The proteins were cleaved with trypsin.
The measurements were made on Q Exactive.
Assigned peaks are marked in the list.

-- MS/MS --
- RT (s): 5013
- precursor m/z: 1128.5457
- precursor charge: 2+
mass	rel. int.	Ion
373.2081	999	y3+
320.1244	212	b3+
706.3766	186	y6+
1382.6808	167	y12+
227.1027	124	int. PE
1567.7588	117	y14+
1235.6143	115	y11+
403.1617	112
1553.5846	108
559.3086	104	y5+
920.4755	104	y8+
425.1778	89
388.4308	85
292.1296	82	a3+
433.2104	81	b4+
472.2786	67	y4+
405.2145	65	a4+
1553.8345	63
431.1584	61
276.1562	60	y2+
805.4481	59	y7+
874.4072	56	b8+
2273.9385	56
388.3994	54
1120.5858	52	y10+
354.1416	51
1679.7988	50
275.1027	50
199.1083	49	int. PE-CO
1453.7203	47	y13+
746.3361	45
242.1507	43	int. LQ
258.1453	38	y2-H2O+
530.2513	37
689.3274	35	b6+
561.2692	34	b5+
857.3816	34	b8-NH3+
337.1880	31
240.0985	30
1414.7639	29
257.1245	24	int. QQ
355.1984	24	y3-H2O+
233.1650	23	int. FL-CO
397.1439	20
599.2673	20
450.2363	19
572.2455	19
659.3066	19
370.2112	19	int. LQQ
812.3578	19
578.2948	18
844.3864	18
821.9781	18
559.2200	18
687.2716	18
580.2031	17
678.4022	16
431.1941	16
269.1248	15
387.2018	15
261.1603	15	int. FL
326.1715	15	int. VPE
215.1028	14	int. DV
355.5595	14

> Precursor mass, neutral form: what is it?
2255.077 Da, calculated as (m/z − 1.00728) × 2.

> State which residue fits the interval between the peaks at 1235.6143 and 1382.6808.
Gap of 147.0665 observed, consistent with residue mass 147.0684 for phenylalanine (F).

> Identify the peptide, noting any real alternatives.
N(deam)GFLQQNAFDSIDVFSVPEK
ID confidence: very high, 98%
Also possible: none

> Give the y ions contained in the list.
y2, y3, y4, y5, y6, y7, y8, y10, y11, y12, y13 and y14.